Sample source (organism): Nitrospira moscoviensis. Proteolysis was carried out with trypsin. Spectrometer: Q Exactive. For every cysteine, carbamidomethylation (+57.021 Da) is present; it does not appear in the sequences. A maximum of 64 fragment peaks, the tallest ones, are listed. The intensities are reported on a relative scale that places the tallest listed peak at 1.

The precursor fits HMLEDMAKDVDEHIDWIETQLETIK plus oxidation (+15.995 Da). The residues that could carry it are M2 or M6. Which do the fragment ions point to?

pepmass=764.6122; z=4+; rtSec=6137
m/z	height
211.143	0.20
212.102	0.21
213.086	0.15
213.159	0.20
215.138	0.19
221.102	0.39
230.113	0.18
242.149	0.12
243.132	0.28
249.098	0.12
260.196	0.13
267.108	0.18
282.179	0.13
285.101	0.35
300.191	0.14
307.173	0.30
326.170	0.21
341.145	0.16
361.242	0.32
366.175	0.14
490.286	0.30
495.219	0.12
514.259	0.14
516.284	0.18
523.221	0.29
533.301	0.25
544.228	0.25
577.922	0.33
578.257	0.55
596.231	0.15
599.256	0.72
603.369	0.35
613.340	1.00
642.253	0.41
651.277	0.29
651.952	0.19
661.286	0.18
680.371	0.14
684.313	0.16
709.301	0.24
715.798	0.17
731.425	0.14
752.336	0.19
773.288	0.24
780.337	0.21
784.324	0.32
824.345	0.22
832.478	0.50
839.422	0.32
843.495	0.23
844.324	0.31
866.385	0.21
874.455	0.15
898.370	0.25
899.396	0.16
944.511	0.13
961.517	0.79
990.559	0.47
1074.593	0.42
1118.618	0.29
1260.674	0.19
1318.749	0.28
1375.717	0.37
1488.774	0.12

There is a fit between b_2 at 285.101 and b_5 at 642.253 and M2, and none between b_2 at 285.101 and b_5 at 642.253 and M6. M2 carries the modification: HM(+15.99)LEDMAKDVDEHIDWIETQLETIK.

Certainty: very high, 99%
Fragment matches:
212.102 → int TQ-H2O
215.138 → int TI
221.102 → b_2-CH4SO
230.113 → int TQ
242.149 → int QL
243.132 → int LE
249.098 → int EH-H2O
260.196 → y_2
267.108 → int EH
285.101 → b_2
361.242 → y_3
366.175 → int HID
490.286 → y_4
495.219 → int DEHI
523.221 → b_13 3+
544.228 → b_9 2+
578.257 → b_5-CH4SO
599.256 → b_15 3+
603.369 → y_5
642.253 → b_5
651.277 → b_11 2+
661.286 → b_16 3+
715.798 → b_12 2+
731.425 → y_6
773.288 → b_6
784.324 → b_13 2+
832.478 → y_7
844.324 → b_7
898.370 → b_15 2+
961.517 → y_8
1074.593 → y_9
1260.674 → y_10
1375.717 → y_11
1488.774 → y_12